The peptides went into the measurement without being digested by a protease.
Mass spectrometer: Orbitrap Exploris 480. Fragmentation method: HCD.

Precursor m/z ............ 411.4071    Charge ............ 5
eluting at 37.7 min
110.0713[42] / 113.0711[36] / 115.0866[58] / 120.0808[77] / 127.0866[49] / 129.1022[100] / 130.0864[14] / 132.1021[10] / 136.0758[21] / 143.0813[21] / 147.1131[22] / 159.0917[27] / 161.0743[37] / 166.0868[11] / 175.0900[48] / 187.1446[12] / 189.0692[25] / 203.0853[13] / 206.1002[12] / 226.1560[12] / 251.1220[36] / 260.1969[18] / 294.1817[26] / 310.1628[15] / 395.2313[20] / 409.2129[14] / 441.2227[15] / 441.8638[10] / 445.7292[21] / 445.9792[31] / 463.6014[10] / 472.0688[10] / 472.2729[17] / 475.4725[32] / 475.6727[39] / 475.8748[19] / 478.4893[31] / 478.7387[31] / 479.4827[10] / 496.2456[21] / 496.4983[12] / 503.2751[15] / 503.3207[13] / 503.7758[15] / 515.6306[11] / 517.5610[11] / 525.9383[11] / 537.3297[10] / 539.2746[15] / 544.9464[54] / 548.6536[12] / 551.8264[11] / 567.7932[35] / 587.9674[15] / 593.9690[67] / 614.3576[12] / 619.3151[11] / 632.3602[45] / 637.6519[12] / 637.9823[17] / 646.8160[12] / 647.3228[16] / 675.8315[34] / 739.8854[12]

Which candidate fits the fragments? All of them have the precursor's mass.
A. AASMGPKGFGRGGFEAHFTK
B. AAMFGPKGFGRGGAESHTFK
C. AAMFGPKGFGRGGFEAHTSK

Answer: B
Matched ions (b and y): 5 for A, 13 for B and 9 for C.

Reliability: 99%
Ion assignments:
mz,ion
129.1022,y1-H2O
120.0808,Imm-F
593.9690,y17+++
115.0866,a2
544.9464,y16+++
110.0713,Imm-H
675.8315,y13++
294.1817,y2
147.1131,y1
143.0813,b2
395.2313,y3
637.9823,y18+++ M+1
647.3228,y12++
310.1628,y5++
130.0864,y1-NH3
637.6519,y18+++
739.8854,y14++
525.9383,y15+++
619.3151,y5